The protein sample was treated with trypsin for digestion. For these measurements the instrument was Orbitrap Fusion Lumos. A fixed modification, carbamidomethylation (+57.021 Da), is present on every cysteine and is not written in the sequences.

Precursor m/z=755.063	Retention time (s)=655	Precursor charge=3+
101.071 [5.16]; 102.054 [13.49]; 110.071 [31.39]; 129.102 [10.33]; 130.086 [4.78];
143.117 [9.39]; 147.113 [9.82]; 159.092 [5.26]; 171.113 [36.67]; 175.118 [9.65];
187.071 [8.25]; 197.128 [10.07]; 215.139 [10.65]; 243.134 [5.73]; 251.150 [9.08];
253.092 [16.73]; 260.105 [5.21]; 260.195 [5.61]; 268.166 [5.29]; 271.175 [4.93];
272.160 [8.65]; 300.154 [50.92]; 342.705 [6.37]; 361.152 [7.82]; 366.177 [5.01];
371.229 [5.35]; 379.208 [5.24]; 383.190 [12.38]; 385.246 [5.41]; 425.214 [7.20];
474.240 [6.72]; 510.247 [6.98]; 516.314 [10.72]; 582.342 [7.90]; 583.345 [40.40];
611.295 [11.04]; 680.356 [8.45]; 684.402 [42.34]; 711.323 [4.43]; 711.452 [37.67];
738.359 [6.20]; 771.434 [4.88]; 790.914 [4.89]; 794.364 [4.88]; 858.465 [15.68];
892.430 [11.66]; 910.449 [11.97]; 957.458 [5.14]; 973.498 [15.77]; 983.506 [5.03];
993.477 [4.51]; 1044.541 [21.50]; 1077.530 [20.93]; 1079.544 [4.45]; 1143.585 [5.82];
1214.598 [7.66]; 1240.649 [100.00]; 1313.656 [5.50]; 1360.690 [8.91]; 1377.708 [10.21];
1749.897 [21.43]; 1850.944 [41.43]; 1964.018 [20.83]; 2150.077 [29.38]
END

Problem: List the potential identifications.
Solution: LGELTMQLHPVADSSPAGAQIK (very strong, 99%)

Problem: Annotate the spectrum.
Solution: y1 at 147.113, y2 at 260.195, y5 at 516.314, y7 at 684.402, y7 2+ at 342.705, y8 at 771.434, y9 at 858.465, y10 at 973.498, y11 at 1044.541, y12 at 1143.585, y13 at 1240.649, y14 at 1377.708, y17 at 1749.897, y18 at 1850.944, y19 at 1964.018, y21 at 2150.077, b2 at 171.113, b3 at 300.154, y1-H2O at 129.102, y1-NH3 at 130.086, y3-NH3 at 371.229, y14-NH3 at 1360.690, y14-H2O 2+ at 680.356, b14-NH3 2+ at 738.359, b20-H2O 2+ at 993.477, a2 at 143.117, a3 at 272.160, internal GE at 187.071, internal PV at 197.128, internal LT at 215.139, internal EL at 243.134, internal LH at 251.150, internal MQ at 260.105, internal PVA at 268.166, internal TMQ at 361.152, internal QLH at 379.208, internal PVAD at 383.190, internal PAGAQ at 425.214, internal LTMQ at 474.240, internal MQLH at 510.247, Q immonium at 101.071, E immonium at 102.054, H immonium at 110.071